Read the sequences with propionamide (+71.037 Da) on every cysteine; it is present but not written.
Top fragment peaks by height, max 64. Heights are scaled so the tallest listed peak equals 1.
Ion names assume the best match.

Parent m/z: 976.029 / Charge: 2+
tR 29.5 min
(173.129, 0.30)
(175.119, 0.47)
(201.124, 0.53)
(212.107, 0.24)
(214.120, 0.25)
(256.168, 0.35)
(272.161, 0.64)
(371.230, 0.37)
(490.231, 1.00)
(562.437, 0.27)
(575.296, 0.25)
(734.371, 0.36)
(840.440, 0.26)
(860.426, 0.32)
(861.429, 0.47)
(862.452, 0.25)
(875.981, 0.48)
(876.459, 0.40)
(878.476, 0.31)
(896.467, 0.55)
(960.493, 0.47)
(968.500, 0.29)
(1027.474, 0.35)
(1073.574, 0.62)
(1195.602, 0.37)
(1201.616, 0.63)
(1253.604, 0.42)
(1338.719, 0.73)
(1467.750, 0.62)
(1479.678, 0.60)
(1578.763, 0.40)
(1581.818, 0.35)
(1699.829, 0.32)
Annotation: 175.119 -> y1, 861.429 -> y7, 960.493 -> y8, 1073.574 -> y9, 1338.719 -> y11, 1467.750 -> y12, 734.371 -> y12^2, 840.440 -> y14^2, 875.981 -> y15^2, 201.124 -> b2, 272.161 -> b3, 371.230 -> b4, 878.476 -> b8, 173.129 -> a2
Shortlist:
- TVAVLEHQLVEVEETVR: 99%
PTMs: none; Elemental formula: C85H143N23O29; Bond coverage: 9 of 16; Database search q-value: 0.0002; From protein: Tripartite motif-containing protein 72 (Trim72, Q1XH17); Position in protein: 150-166; Neutral mass: 1950.043 Da; Residues whose order the peaks leave open: T1-V2, H7-Q8, E11-V16

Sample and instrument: In terms of species, the sample is from Mus musculus. Recorded for this sample: strain: C2C12A2 myoblast subclone; material: small extracellular vesicles (exosomes) from culture supernatant; extract: ultracentrifugation exosome pellet, SDS-PAGE in-gel trypsin digest. Proteins were proteolysed with trypsin. MS2 spectra: HCD, acquired on Orbitrap Exploris 240.